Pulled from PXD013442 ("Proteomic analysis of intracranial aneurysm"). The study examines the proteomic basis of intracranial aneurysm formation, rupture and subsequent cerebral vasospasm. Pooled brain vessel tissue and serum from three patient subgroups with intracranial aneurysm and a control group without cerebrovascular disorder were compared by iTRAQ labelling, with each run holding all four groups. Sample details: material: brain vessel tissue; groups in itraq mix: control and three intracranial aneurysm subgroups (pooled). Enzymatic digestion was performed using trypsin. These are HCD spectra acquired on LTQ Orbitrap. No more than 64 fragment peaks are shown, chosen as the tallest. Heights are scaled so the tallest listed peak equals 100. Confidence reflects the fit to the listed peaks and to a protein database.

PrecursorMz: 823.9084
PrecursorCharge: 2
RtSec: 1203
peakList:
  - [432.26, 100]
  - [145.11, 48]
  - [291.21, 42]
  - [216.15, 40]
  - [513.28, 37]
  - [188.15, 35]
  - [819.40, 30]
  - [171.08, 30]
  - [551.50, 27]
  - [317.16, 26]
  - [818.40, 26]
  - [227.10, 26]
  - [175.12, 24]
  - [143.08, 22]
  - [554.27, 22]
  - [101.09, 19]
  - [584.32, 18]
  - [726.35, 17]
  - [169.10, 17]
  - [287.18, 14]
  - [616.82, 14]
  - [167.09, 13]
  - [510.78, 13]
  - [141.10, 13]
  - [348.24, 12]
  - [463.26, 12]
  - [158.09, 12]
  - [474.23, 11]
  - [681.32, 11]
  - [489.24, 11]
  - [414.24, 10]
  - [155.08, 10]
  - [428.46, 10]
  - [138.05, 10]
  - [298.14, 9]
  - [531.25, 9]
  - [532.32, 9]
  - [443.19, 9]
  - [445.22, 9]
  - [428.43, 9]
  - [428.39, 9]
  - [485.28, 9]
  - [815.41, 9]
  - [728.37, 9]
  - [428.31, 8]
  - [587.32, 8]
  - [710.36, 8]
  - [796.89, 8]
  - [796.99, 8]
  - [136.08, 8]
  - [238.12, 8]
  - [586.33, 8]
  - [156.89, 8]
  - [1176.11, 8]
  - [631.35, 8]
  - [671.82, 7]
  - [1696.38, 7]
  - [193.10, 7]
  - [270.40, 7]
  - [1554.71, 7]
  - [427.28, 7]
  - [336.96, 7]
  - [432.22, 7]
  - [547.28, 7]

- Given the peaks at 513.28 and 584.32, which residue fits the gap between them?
  The residue matching the gap of 71.04 is alanine (A), residue mass 71.04.

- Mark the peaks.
  tag ion 145.11; y1-17 158.09; y1 175.12; a1 188.15; b1 216.15; b2 287.18; internal-APE 298.14; y4-18 414.24; y4 432.26; a4 485.28; b4 513.28; y5 547.28; b5 584.32; y14-18^2 671.82; b7-18 710.36; b7 728.37; y8 818.40

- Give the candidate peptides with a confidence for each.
  [+144.1021]-AAPEASGTPSSDAVSR - confident, 99%